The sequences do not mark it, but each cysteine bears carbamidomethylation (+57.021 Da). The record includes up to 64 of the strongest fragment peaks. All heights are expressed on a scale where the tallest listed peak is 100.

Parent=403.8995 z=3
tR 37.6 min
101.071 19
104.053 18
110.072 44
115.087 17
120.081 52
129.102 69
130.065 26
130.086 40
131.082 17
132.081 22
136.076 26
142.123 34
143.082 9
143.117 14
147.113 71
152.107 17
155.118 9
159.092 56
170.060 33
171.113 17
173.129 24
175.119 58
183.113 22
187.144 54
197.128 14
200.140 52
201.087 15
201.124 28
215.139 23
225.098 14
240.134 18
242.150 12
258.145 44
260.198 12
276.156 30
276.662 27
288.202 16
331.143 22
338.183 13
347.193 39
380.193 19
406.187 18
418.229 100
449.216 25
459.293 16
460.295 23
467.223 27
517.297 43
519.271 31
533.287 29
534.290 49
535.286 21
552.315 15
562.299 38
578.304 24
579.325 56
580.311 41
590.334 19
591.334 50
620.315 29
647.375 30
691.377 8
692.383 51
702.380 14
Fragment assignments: 147.11 [y1+ +K], 276.16 [y2+ +E], 347.19 [y3+ +A], 418.23 [y4+ +A], 517.30 [y5+ +V], 380.19 [b3+ +LEH], 467.22 [b4+ +S], 580.31 [b5+ +L], 129.10 [y1-H2O+], 130.09 [y1-NH3+], 258.15 [y2-H2O+], 449.22 [b4-H2O+], 562.30 [b5-H2O+], 215.14 [a2+], 552.32 [a5+], 242.15 [int(VAA)], 338.18 [int(HSL)], 110.07 [imm. H]
Hits:
1. LEHSLLVAAEK, probability 99%
Mods: none
Elemental formula: C54H92N14O17
Monoisotopic mass: 1208.6765 Da
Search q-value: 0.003
Organism: Homo sapiens
Observed mass: 1208.677 Da
Order not shown by the fragments: L1-H3

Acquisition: Origin (species): Homo sapiens. Recorded for this sample: material: tumor tissue; clinical group: adamantinomatous craniopharyngioma. Protein digestion was performed with trypsin. The fragmentation method was HCD, and the measurements were made on Q Exactive Plus.